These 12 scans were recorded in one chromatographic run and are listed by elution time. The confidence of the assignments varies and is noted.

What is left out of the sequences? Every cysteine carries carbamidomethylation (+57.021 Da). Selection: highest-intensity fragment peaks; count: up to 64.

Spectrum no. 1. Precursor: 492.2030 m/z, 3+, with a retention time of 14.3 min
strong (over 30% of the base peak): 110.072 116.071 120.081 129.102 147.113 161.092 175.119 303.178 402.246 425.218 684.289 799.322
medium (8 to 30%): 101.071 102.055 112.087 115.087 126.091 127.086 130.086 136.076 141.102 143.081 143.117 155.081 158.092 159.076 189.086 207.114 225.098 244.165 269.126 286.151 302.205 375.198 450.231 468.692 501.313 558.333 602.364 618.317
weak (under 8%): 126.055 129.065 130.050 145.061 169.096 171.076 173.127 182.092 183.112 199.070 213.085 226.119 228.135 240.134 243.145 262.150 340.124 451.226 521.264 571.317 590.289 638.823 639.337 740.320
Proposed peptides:
- TSFDSHDSGDYSR via the M+1 peak, confident
What each peak is:
- 175.119: y1
- 799.322: y7
- 110.072: imm. H
- 120.081: imm. F
- 161.092: a2
- 684.289: y6
- 425.218: y3
- 136.076: imm. Y
- 468.692: y8^2
- 158.092: y1-NH3
- 189.086: b2
- 112.087: imm. R-NH3
- 171.076: b2-H2O
- 340.124: int DSH
- 262.150: y2

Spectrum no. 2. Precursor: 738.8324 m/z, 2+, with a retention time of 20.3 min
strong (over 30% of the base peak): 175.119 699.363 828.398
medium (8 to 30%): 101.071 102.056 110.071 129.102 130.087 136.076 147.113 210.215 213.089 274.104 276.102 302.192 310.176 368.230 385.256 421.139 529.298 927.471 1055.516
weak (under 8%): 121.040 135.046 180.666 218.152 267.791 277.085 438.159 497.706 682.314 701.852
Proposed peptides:
- SGEM(+15.99)QVEPGCPIR via the M+1 peak, confident
What each peak is:
- 699.363: y6
- 828.398: y7
- 175.119: y1
- 276.102: int M(+15.99)Q
- 274.104: b3
- 927.471: y8
- 385.256: y3
- 421.139: b4
- 102.056: imm. E
- 368.230: y3-NH3
- 101.071: imm. Q
- 1055.516: y9
- 277.085: int EM(+15.99)

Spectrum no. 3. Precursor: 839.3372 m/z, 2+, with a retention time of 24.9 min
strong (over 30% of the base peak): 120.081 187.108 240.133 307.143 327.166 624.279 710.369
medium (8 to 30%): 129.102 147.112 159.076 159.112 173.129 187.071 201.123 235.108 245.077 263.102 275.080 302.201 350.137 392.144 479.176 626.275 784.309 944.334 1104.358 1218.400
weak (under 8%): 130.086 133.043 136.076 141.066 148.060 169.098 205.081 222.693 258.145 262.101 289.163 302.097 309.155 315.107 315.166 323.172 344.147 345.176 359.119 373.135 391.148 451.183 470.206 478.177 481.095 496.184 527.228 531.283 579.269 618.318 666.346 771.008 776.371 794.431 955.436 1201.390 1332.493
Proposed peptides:
- GTVSINCCCPGYCK via the M+2 peak, confident
What each peak is:
- 624.279: y5
- 307.143: y2
- 240.133: b3-H2O
- 187.108: int VS
- 327.166: b4-H2O
- 159.076: b2
- 173.129: int TV-CO
- 1218.400: y9
- 784.309: y6
- 944.334: y7
- 129.102: y1-H2O
- 147.112: y1
- 201.123: int TV
- 1104.358: y8
- 159.112: int VS-CO
- 275.080: int NC
- 1201.390: y9-NH3
- 527.228: y4
- 141.066: b2-H2O
- 478.177: int CPGY
- 169.098: int VS-H2O
- 315.166: int SIN
- 136.076: imm. Y
- 345.176: b4
- 130.086: y1-NH3
- 481.095: int CCC
- 470.206: y3
- 133.043: imm. C(cam)
- 258.145: b3

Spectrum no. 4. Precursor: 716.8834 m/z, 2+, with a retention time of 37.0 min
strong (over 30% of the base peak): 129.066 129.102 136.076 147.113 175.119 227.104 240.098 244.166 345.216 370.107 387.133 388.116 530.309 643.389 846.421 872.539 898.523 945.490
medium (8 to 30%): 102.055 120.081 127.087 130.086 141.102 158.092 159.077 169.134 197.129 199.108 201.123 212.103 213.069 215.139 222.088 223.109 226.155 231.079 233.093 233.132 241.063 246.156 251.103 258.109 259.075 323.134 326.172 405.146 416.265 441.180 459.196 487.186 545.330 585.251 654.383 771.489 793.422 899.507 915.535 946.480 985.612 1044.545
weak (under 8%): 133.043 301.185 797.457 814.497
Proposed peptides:
- EQM(+15.99)ITK(+43.01)LNAVAR, probable
What each peak is:
- 387.133: b3-H2O
- 388.116: b3-NH3
- 175.119: y1
- 643.389: y6
- 240.098: b2-H2O
- 898.523: y8-NH3
- 530.309: y5
- 102.055: a1
- 915.535: y8
- 258.109: b2
- 246.156: y2
- 405.146: b3
- 158.092: y1-NH3
- 416.265: y4
- 814.497: y7
- 797.457: y7-NH3

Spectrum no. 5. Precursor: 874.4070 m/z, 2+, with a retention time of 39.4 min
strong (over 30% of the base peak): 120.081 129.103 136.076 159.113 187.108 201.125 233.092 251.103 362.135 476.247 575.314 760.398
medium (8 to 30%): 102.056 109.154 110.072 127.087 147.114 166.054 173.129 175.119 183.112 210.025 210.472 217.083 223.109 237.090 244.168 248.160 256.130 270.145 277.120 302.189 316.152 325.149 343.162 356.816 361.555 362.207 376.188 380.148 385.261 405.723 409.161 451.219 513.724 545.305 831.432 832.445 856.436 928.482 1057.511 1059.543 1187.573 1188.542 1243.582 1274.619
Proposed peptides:
- YSEVFEGM(+15.99)NVVNNTK via the M+1 peak, confident
What each peak is:
- 136.076: imm. Y
- 233.092: b2-H2O
- 362.135: b3-H2O
- 129.103: y1-H2O
- 575.314: y5
- 251.103: b2
- 476.247: y4
- 120.081: imm. F
- 928.482: y9-CH4SO
- 380.148: b3
- 147.114: y1
- 248.160: y2
- 316.152: int SEV
- 102.056: imm. E
- 223.109: a2
- 362.207: y3
- 376.188: int EVF

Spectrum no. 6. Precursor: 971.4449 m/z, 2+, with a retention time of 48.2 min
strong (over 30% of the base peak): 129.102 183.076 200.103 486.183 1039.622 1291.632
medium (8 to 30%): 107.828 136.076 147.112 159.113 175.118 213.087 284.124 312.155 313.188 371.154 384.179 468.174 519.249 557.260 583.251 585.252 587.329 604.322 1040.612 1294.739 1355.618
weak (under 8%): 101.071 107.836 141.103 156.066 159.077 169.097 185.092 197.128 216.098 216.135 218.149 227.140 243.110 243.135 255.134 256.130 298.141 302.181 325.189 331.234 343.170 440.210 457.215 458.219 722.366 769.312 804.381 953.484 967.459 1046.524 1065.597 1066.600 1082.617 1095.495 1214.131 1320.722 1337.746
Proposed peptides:
- DPASDVPVQYVADSSM(+15.99)SR via the M+2 peak, probable
What each peak is:
- 1291.632: y12-CH4SO
- 486.183: b5
- 284.124: b3
- 175.118: y1
- 585.252: b6
- 519.249: y5-CH4SO
- 371.154: b4
- 1355.618: y12
- 312.155: int DVP
- 213.087: b2
- 136.076: imm. Y
- 468.174: b5-H2O
- 583.251: y5
- 769.312: y7
- 101.071: imm. Q
- 256.130: a3
- 804.381: y8-CH4SO
- 185.092: a2
- 325.189: int PVQ

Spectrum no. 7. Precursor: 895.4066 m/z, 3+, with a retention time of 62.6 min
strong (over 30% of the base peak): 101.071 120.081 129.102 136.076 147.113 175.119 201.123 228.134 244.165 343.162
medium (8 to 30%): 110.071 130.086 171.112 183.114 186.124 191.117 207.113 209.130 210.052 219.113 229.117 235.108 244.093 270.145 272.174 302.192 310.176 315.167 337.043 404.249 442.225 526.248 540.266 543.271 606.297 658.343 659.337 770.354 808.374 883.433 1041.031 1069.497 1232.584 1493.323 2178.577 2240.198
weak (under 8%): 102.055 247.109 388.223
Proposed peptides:
- FAQDTGKEM(+15.99)ALNEYADLTETEYK via the M+1 peak, likely
- FAQDTGKEM(+15.99)ALN(+0.98)EYADLTETEYK, unlikely
Deamidation and a 13C precursor both add about 1 Da.
What each peak is (best match):
- 120.081: imm. F
- 136.076: imm. Y
- 129.102: y1-H2O
- 147.113: y1
- 101.071: imm. Q
- 191.117: a2
- 130.086: y1-NH3
- 310.176: y2
- 1069.497: y9
- 1232.584: y10
- 770.354: y6
- 540.266: y4
- 526.248: y9-H2O^2
- 883.433: y7
- 315.167: int GKE
- 219.113: b2
- 442.225: y7^2
- 102.055: imm. E

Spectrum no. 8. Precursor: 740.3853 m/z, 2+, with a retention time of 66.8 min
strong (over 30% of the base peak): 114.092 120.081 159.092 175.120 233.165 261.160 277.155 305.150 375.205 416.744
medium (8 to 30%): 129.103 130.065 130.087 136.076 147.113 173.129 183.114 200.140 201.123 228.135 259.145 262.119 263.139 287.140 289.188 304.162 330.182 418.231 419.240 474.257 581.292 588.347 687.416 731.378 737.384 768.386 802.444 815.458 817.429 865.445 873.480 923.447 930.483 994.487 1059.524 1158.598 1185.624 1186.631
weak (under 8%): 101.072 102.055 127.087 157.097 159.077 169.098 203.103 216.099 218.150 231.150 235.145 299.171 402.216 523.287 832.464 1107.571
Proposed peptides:
- (+42.01)-VYVEDGSLRPFR, probable
What each peak is:
- 416.744: y7^2
- 120.081: imm. F
- 277.155: a2
- 175.120: y1
- 114.092: a1
- 305.150: b2
- 263.139: int YV
- 136.076: imm. Y
- 419.240: y3
- 731.378: prec-H2O^2
- 173.129: int SL-CO
- 1059.524: y9-NH3
- 1158.598: b10
- 815.458: y7-NH3
- 930.483: y8-NH3
- 201.123: int SL
- 183.114: int SL-H2O
- 474.257: y8^2
- 287.140: b2-H2O
- 235.145: int YV-CO
- 102.055: imm. E
- 402.216: y3-NH3

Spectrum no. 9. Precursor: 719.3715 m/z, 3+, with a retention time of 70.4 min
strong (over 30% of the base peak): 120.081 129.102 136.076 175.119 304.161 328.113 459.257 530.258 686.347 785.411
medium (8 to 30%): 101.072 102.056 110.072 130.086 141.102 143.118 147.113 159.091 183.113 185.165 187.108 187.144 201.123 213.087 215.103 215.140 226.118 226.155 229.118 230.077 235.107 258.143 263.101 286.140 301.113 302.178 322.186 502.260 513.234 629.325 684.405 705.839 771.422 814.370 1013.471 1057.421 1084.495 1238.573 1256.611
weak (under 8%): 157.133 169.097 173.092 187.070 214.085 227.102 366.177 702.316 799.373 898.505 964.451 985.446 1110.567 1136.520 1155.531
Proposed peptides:
- VDAEYVHQAAATLVGVPEER via the M+2 peak, confident
What each peak is:
- 686.347: y6
- 785.411: y7
- 530.258: y4
- 136.076: imm. Y
- 175.119: y1
- 304.161: y2
- 215.103: b2
- 513.234: y4-NH3
- 110.072: imm. H
- 1238.573: b12-H2O
- 102.056: imm. E
- 215.140: int TL
- 187.144: int TL-CO
- 101.072: imm. Q
- 629.325: y5
- 1013.471: b9
- 187.108: a2
- 1084.495: b10
- 814.370: b7
- 258.143: a3
- 286.140: b3
- 1155.531: b11
- 187.070: int DA
- 898.505: y8
- 227.102: int PE
- 173.092: int AT

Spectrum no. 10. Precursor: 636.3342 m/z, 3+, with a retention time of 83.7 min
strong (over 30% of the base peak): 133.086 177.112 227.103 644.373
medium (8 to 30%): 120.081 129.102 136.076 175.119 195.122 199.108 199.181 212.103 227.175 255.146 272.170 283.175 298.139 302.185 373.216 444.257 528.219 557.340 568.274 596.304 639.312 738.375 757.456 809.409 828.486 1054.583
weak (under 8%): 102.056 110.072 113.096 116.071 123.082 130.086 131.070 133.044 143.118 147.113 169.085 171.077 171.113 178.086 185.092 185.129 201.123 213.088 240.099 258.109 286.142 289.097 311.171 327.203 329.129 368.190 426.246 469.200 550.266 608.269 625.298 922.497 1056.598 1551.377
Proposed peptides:
- (+42.01)-TNPNVGLDPEALSLATPR, probable
What each peak is:
- 644.373: y6
- 175.119: y1
- 444.257: y4
- 568.274: b5
- 596.304: int PNVGLD
- 557.340: y5
- 738.375: b7
- 298.139: int PEA
- 828.486: y8
- 1054.583: y10
- 272.170: y2
- 373.216: y3
- 757.456: y7
- 255.146: y2-NH3
- 469.200: b4
- 426.246: y4-H2O
- 368.190: int PNVG
- 258.109: b2
- 240.099: b2-H2O
- 311.171: int PNV
- 608.269: b6-NH3
- 116.071: a1
- 625.298: b6
- 550.266: b5-H2O
- 102.056: imm. E

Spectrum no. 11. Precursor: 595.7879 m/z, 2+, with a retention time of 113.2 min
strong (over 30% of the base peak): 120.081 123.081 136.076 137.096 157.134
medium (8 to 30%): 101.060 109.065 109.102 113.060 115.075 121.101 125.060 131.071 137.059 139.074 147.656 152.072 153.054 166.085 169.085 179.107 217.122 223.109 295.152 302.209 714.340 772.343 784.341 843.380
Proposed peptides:
- ALYALDDALGF with a sodium ion in place of a proton (+21.982 Da); the site is not settled, likely
What each peak is:
- 136.076: imm. Y
- 157.134: a2
- 120.081: imm. F
- 843.380: y8
- 166.085: y1
- 223.109: y2
- 784.341: b7
- 772.343: y7

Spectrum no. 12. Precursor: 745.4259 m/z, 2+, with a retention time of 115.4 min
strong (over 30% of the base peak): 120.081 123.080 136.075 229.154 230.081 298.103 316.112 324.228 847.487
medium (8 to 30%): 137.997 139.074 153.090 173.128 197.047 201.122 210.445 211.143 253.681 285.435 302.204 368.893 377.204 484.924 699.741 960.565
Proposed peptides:
- EADVILPLLFETK via the M+2 peak, likely
What each peak is:
- 847.487: y7
- 316.112: b3
- 298.103: b3-H2O
- 120.081: imm. F
- 324.228: int ILP
- 960.565: y8
- 377.204: y3

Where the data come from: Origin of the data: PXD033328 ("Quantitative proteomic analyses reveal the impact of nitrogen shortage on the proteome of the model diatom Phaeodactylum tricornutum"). Organism: Phaeodactylum tricornutum. The enzyme used for digestion was trypsin. The instrument in this experiment was Q Exactive HF; ions were fragmented by HCD.